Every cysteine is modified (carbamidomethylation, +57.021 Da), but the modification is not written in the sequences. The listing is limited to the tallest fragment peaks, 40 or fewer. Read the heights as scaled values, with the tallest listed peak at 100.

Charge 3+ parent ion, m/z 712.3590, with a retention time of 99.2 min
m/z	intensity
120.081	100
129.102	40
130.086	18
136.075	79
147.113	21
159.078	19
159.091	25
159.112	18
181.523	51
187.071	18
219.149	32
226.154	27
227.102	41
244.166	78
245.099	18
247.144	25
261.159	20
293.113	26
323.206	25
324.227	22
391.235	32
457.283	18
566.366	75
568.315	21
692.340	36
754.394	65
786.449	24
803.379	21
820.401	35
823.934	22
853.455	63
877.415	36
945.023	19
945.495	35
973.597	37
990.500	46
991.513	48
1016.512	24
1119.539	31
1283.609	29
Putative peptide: DAGKPVWVYEGLQWDFPK
Probability correct: 99%
Alternative assignments: none found
Elemental formula: C103H143N23O27
Theoretical neutral mass: 2134.0524 Da
Bonds covered: 11 of 17
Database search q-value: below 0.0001
From protein: Uncharacterized protein (TGME49_224000, S8GEQ4)
Residues: 647-664
Organism: Toxoplasma gondii
Observed mass: 2134.055 Da
Residues the ladder does not order: D1-A2, G3-V6, G11-L12, W14-D15
Assignments:
| m/z | ion |
|---|---|
| 147.113 | y1 |
| 244.166 | y2 |
| 391.235 | y3 |
| 692.340 | y5 |
| 820.401 | y6 |
| 990.500 | y8 |
| 1119.539 | y9 |
| 187.071 | b2 |
| 568.315 | b6 |
| 754.394 | b7 |
| 853.455 | b8 |
| 1016.512 | b9 |
| 129.102 | y1-H2O |
| 130.086 | y1-NH3 |
| 226.154 | y2-H2O |
| 803.379 | y6-NH3 |
| 159.078 | a2 |
| 293.113 | internal-YE |
| 120.081 | Imm-F |
| 136.075 | Imm-Y |
| 159.091 | Imm-W |

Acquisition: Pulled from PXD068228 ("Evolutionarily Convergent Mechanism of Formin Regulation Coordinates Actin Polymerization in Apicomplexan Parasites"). organism=Toxoplasma gondii ME49. Sample conditions: strain: ME49; extract: in-gel tryptic digest. The digesting enzyme was trypsin. These spectra were measured on Orbitrap Eclipse.